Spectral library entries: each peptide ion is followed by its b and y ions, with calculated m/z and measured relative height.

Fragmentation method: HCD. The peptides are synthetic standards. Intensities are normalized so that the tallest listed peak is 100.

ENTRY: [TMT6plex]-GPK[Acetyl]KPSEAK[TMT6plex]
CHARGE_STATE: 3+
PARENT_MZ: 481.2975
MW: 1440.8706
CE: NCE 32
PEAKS
341.73   100 <b4++>
376.28   15 <y1>
380.72   25 <y5++>
390.25   7 <b5++>
433.77   2 <b6++>
447.31   17 <y2>
498.29   3 <b7++>
576.36   12 <y3>
663.39   14 <y4>
682.44   17 <b4>
760.44   79 <y5>

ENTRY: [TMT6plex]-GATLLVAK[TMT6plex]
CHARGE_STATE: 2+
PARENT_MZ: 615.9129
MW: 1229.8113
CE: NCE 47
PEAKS
287.19   36 <b1>
330.24   37 <y4++>
358.23   51 <b2>
376.28   40 <y1>
447.31   39 <y2>
459.28   100 <b3>
546.38   20 <y3>
572.36   96 <b4>
659.47   12 <y4>
685.44   49 <b5>
772.55   3 <y5>
784.51   11 <b6>
855.55   2 <b7>

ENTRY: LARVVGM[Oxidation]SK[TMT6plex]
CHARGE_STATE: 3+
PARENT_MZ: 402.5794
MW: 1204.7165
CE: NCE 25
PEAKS
185.13   4 <b2>
220.65   2 <b4++>
232.16   8 <y2++>
270.19   3 <b5++>
298.70   6 <b6++>
305.68   9 <y3++>
334.19   3 <y4++>
341.23   8 <b3>
372.22   5 <b7++>
376.28   43 <y1>
415.73   2 <b8++>
440.30   9 <b4>
463.31   100 <y2>
511.30   27 <y7++>
539.37   24 <b5>
546.82   63 <y8++>
596.39   59 <b6>
610.34   3 <y3>
667.36   9 <y4>
743.42   8 <b7>

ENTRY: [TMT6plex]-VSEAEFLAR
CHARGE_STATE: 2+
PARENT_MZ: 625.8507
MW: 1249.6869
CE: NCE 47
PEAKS
175.12   100 <y1>
246.16   15 <y2>
329.24   35 <b1>
359.24   8 <y3>
416.27   19 <b2>
506.31   25 <y4>
545.31   64 <b3>
616.35   59 <b4>
635.35   3 <y5>
706.39   15 <y6>
745.39   82 <b5>
835.43   3 <y7>
892.46   12 <b6>
922.46   8 <y8>

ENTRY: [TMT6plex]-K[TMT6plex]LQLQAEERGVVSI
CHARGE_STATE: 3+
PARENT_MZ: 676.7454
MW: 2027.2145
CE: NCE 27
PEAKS
414.79   50 <b3++>
471.33   50 <b4++>
535.36   50 <b5++>
635.40   100 <b7++>

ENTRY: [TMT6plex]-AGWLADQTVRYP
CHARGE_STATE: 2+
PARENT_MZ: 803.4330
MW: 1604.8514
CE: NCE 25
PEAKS
279.13   8 <y2>
301.21   20 <b1>
358.23   10 <b2>
435.24   10 <y3>
544.31   15 <b3>
657.39   16 <b4>
664.37   74 <b10++>
728.43   13 <b5>
745.90   83 <b11++>
763.41   92 <y6>
843.46   100 <b6>
878.44   10 <y7>
949.47   15 <y8>
971.51   9 <b7>
1062.56   9 <y9>
1072.56   9 <b8>
1171.63   7 <b9>

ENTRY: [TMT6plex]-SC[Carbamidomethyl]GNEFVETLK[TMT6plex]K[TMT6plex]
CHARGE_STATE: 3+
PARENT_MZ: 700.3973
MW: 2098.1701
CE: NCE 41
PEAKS
317.20   33 <b1>
367.27   9 <y2++>
376.28   80 <y1>
423.81   5 <y3++>
474.34   24 <y4++>
477.23   19 <b2>
534.25   23 <b3>
538.86   11 <y5++>
588.39   7 <y6++>
648.30   56 <b4>
661.93   10 <y7++>
726.45   5 <y8++>
733.53   30 <y2>
777.34   100 <b5>
811.98   4 <y10++>
846.62   13 <y3>
862.46   5 <b11++>
891.99   5 <y11++>
924.41   67 <b6>
947.67   17 <y4>
1023.48   31 <b7>
1076.71   23 <y5>
1152.52   21 <b8>
1175.78   16 <y6>
1253.57   14 <b9>
1322.84   6 <y7>
1366.65   6 <b10>

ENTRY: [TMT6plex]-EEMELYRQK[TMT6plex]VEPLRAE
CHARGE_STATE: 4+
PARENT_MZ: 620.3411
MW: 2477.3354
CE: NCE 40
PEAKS
148.06   44 <y1>
219.10   21 <y2>
359.21   27 <b1>
375.20   5 <y3>
488.26   65 <b2>
555.97   12 <b9+++>
577.68   53 <y12+++>
585.34   100 <y5>
585.86   23 <y8++>
589.00   19 <b10+++>
590.80   11 <b7++>
619.30   48 <b3>
632.01   82 <b11+++>
649.89   34 <y9++>
664.37   35 <y14+++>
702.06   28 <b13+++>
707.38   14 <y15+++>
714.38   23 <y6>
748.34   85 <b4>
813.45   16 <y7>
861.42   35 <b5>

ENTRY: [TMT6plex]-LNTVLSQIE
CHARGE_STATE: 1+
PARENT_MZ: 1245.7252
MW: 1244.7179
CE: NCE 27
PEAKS
343.25   6 <b1>
457.30   7 <b2>
558.34   16 <b3>
657.41   57 <b4>
770.50   76 <b5>
857.53   42 <b6>
903.48   2 <y8>
985.59   79 <b7>
1098.67   100 <b8>

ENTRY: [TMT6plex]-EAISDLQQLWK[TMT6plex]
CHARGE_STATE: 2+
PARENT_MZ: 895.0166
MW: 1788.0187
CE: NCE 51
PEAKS
359.21   100 <b1>
376.28   16 <y1>
430.25   65 <b2>
543.33   21 <b3>
562.36   6 <y2>
630.37   8 <b4>
675.44   1 <y3>
745.39   56 <b5>
858.48   5 <b6>
986.54   3 <b7>

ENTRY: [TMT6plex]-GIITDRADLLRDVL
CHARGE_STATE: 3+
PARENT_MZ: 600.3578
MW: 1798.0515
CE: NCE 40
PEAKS
132.10   12 <y1>
231.17   4 <y2>
287.19   15 <b1>
400.28   56 <b2>
443.27   15 <b6++>
478.79   3 <b7++>
502.30   10 <y4>
513.36   41 <b3>
535.82   39 <y9++>
536.30   100 <b8++>
592.85   31 <b9++>
614.41   11 <b4>
615.38   22 <y5>
643.86   2 <y11++>
649.39   17 <b10++>
700.40   4 <y12++>
728.47   36 <y6>
729.43   34 <b5>
756.94   2 <y13++>
843.49   12 <y7>
914.53   14 <y8>